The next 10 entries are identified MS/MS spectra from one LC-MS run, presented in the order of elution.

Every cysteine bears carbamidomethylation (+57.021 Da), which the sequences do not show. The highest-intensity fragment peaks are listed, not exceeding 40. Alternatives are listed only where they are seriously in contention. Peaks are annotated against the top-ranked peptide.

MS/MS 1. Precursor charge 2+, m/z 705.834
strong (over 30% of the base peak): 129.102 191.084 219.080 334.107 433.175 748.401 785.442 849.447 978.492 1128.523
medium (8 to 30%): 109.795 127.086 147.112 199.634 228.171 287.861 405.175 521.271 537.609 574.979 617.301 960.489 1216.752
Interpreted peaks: y1 at 147.112, y4 at 521.271, y7 at 748.401, y8 at 849.447, y9 at 978.492, b2 at 219.080, b3 at 334.107, b4 at 433.175, y1-H2O at 129.102, y9-H2O at 960.489, a2 at 191.084
Peptide matches: {"M[Oxidation]ADVETGAVM[Oxidation]NLK": "99%"}
Formula: C57H99N15O22S2
Calculated monoisotopic mass: 1409.6531 Da
Share of listed intensity explained: 70%

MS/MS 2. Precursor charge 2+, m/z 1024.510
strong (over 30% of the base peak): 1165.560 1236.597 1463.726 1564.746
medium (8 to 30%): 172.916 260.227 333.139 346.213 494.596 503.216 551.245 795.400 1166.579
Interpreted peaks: y3 at 346.213, y11 at 1165.560, y12 at 1236.597, y14 at 1463.726, b7-NH3 at 795.400
Peptide matches: {"QINQTNLAGSGSQQFQQAK": "90%"}
Formula: C85H138N28O31
Calculated monoisotopic mass: 2047.0083 Da
Share of listed intensity explained: 63%
Protein's organism: Paramecium tetraurelia

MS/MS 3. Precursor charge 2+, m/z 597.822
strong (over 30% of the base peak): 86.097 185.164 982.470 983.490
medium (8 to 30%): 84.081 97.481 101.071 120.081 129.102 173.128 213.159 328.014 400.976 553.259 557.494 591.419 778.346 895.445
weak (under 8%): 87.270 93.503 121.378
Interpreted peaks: y4 at 553.259, y7 at 895.445, y8 at 982.470, b2 at 213.159, y1-H2O at 129.102, a2 at 185.164, immonium K-NH3 at 84.081, immonium L/I at 86.097, immonium Q at 101.071
Peptide matches: {"VISIQTYENK": "90%"}
Formula: C53H87N13O18
Calculated monoisotopic mass: 1193.6292 Da
Share of listed intensity explained: 68%
Protein's organism: Paramecium tetraurelia

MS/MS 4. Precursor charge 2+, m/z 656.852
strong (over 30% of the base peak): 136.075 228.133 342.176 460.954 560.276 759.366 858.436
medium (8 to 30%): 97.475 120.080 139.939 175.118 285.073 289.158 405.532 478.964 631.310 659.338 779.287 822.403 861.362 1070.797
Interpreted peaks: y1 at 175.118, y2 at 289.158, y5 at 631.310, y6 at 759.366, y7 at 858.436, b2 at 228.133, b3 at 342.176
Peptide matches: {"INNIVQNIDNR": "99%"}
Formula: C54H93N19O19
Calculated monoisotopic mass: 1311.6895 Da
Share of listed intensity explained: 38%
Protein's organism: Paramecium tetraurelia

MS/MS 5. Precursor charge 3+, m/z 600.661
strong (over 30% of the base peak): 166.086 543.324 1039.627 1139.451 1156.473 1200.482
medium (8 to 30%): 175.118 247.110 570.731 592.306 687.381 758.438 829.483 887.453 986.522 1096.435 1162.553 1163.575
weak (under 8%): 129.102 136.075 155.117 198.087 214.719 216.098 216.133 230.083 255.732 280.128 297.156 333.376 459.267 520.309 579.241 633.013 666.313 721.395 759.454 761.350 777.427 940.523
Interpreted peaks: y1 at 175.118, y5 at 543.324, y7 at 758.438, y8 at 829.483, y10 at 1039.627, y10++ at 520.309, y15++ at 777.427, b2 at 247.110, b7 at 761.350
Peptide matches: {"VM[Oxidation]LGETNPLASKPGTIR": "90%"}
Formula: C77H134N22O25S
Calculated monoisotopic mass: 1798.9611 Da
Share of listed intensity explained: 30%

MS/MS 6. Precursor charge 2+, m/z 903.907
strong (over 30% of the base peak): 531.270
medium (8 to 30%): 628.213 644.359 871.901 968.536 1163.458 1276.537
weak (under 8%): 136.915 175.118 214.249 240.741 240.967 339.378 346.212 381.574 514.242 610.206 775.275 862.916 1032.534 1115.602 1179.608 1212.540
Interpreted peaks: y1 at 175.118, y4 at 531.270, y5 at 644.359, y8 at 1032.534, y9 at 1179.608, b5 at 628.213, b6 at 775.275, b9 at 1163.458, b10 at 1276.537, y4-NH3 at 514.242, y8-CH4SO at 968.536, y9-CH4SO at 1115.602, b5-H2O at 610.206, b10-CH4SO at 1212.540, precursor-CH4SO++ at 871.901
Peptide matches: {"ECSNHFQM[Oxidation]LIPVCR": "90%"}
Formula: C75H119N23O23S3
Calculated monoisotopic mass: 1805.8011 Da
Share of listed intensity explained: 90%

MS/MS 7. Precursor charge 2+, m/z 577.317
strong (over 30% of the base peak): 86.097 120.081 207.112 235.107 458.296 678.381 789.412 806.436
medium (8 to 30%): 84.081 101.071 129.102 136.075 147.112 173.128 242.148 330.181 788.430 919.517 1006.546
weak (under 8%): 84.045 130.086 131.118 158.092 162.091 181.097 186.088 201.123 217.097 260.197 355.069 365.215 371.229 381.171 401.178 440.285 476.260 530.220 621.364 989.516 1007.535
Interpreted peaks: y1 at 147.112, y2 at 260.197, y4 at 458.296, y5 at 621.364, y6 at 678.381, y7 at 806.436, y8 at 919.517, y9 at 1006.546, b2 at 235.107, b9 at 1007.535, y1-H2O at 129.102, y1-NH3 at 130.086, y4-H2O at 440.285, y7-H2O at 788.430, y7-NH3 at 789.412, b2-H2O at 217.097, b3-H2O at 330.181, b9-H2O at 989.516, a2 at 207.112, internal-QG-CO at 158.092, internal-SI-CO at 173.128, internal-QG at 186.088, internal-SI at 201.123, internal-IQ at 242.148, immonium Q-NH3 at 84.045, immonium K-NH3 at 84.081, immonium L/I at 86.097, immonium Q at 101.071, immonium F at 120.081, immonium Y at 136.075
Peptide matches: {"FSIQGYPTIK": "99%"}
Formula: C55H84N12O15
Calculated monoisotopic mass: 1152.6179 Da
Share of listed intensity explained: 95%
Protein's organism: Paramecium tetraurelia

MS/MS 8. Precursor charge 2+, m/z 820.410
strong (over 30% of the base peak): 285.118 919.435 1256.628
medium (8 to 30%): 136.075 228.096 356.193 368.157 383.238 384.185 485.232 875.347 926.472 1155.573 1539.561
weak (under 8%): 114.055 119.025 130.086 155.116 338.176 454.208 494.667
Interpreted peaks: y3 at 383.238, y7 at 926.472, y9 at 1155.573, y10 at 1256.628, b1 at 114.055, b2 at 228.096, b3 at 285.118, b4 at 384.185, b5 at 485.232, y1-NH3 at 130.086, a4 at 356.193
Peptide matches: {"[Acetyl]-ANGVTTQWEDIHVK": "99%"}
Formula: C72H110N20O24
Calculated monoisotopic mass: 1638.8002 Da
Share of listed intensity explained: 71%

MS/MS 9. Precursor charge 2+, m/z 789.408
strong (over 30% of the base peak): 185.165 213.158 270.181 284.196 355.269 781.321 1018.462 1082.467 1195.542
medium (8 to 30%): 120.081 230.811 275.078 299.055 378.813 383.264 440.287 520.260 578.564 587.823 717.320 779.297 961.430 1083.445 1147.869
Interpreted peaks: y6 at 781.321, y9 at 1082.467, y10 at 1195.542, b2 at 213.158, b3 at 270.181, b4 at 383.264, y6-CH4SO at 717.320, y9-CH4SO at 1018.462, a2 at 185.165, a4 at 355.269, internal-IGI at 284.196, immonium F at 120.081
Peptide matches: {"VIGIIGPFPENM[Oxidation]M[Oxidation]K": "90%"}
Formula: C71H116N16O20S2
Calculated monoisotopic mass: 1576.7993 Da
Share of listed intensity explained: 73%
Protein's organism: Paramecium tetraurelia

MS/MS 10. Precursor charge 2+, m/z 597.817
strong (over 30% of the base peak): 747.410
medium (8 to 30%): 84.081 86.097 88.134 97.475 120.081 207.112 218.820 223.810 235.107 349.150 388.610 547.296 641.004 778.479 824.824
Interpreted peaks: y4 at 547.296, y6 at 747.410, b2 at 235.107, b3 at 349.150, a2 at 207.112, immonium L/I at 86.097, immonium F at 120.081
Peptide matches: {"SFNVSLPFQR": "90%"}
Formula: C55H83N15O15
Calculated monoisotopic mass: 1193.6193 Da
Share of listed intensity explained: 59%
Protein's organism: Paramecium tetraurelia

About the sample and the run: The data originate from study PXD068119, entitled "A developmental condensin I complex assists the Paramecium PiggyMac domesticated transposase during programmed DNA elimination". Sample origin: Paramecium tetraurelia. Digestion: trypsin. For these measurements the instrument was timsTOF Pro 2.